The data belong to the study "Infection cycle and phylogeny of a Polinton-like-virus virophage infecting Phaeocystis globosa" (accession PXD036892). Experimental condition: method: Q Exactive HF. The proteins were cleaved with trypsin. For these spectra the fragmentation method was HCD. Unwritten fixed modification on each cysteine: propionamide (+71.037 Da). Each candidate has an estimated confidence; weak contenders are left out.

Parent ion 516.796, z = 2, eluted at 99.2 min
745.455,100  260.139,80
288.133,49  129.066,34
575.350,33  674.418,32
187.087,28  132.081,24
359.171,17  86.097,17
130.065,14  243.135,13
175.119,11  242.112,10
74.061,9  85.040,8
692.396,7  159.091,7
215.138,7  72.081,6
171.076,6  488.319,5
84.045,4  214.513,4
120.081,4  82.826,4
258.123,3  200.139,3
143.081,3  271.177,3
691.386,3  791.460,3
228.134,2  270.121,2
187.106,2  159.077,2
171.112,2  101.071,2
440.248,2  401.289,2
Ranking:
1) TWAVSSILR (prob. 0.99)
Chemical formula: C47H77N13O13
Cleavages seen: 6 of 8
Residues whose order the peaks leave open: T1-W2
Explained peaks: [(745.455, "y(7)"), (260.139, "a(2)"), (288.133, "b(2)"), (575.350, "y(5)"), (674.418, "y(6)"), (359.171, "b(3)"), (86.097, "L/I immonium"), (175.119, "y(1)"), (74.061, "a(1)"), (159.091, "W immonium"), (72.081, "V immonium"), (488.319, "y(4)"), (258.123, "int(WA)"), (271.177, "y(2)-NH3"), (270.121, "b(2)-H2O"), (187.106, "int(VS)"), (171.112, "int(AV)"), (401.289, "y(3)")]